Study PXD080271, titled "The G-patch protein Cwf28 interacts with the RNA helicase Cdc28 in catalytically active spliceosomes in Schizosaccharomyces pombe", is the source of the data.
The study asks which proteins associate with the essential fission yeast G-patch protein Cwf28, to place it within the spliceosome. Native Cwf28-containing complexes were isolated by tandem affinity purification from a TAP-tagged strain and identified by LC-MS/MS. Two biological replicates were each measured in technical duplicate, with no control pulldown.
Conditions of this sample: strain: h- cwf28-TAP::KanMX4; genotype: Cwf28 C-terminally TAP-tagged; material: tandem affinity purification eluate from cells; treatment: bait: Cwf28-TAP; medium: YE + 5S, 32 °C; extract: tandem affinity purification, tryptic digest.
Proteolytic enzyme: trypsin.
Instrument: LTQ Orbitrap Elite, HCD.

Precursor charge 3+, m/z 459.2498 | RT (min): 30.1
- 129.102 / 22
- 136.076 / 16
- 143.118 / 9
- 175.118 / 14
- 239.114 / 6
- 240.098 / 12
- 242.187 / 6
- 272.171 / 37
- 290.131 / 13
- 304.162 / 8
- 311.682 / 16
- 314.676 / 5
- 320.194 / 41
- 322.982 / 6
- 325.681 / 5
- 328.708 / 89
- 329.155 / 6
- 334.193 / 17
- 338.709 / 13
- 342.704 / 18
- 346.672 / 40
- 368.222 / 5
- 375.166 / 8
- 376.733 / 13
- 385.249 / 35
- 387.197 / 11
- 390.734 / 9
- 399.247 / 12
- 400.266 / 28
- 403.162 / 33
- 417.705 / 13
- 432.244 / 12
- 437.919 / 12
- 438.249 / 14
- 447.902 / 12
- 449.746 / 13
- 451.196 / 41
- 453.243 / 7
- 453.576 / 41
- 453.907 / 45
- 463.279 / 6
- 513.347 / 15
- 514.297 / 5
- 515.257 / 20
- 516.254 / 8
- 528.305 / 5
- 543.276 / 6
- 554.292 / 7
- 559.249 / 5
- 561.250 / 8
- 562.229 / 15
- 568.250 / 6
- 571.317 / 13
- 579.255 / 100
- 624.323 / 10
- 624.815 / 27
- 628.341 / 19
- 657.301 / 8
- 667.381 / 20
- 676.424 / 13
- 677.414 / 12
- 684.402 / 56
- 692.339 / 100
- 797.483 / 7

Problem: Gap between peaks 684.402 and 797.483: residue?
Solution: Gap: 113.081 | Match: leucine or isoleucine (L/I) | Residue mass: 113.084

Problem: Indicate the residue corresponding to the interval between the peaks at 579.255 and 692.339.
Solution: Here the gap is 113.084, a match for leucine or isoleucine (L/I) with its residue mass of 113.084.

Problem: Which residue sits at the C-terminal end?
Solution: Arginine, i.e. R.

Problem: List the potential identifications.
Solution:
1. KKEQGILQM[Oxidation]ER	0.99

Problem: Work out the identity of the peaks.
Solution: 175.118 -> y1 +R; 304.162 -> y2 +E; 451.196 -> y3 +M[Oxidation]; 579.255 -> y4 +Q; 290.131 -> y4++; 692.339 -> y5 +L; 346.672 -> y5++; 624.323 -> y10++; 129.102 -> b2++ +KK; 514.297 -> b4 +EQ; 571.317 -> b5 +G; 684.402 -> b6 +I; 342.704 -> b6++; 797.483 -> b7 +L; 399.247 -> b7++; 463.279 -> b8++ +Q; 387.197 -> y3-CH4SO; 515.257 -> y4-CH4SO; 562.229 -> y4-NH3; 628.341 -> y5-CH4SO; 314.676 -> y5-CH4SO++; 554.292 -> b5-NH3; 667.381 -> b6-NH3; 334.193 -> b6-NH3++; 390.734 -> b7-NH3++; 437.919 -> precursor-CH4SO+++; 453.243 -> precursor-H2O+++; 453.576 -> precursor-NH3+++; 438.249 -> precursor-CH4SO+++ 13C; 453.907 -> precursor-NH3+++ 13C

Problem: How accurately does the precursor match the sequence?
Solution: m/z calculated: 459.2503. Resulting error: -1.0 ppm.

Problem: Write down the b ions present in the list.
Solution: b2, b4, b5, b6, b7 and b8.

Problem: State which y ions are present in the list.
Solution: y1, y2, y3, y4, y5 and y10.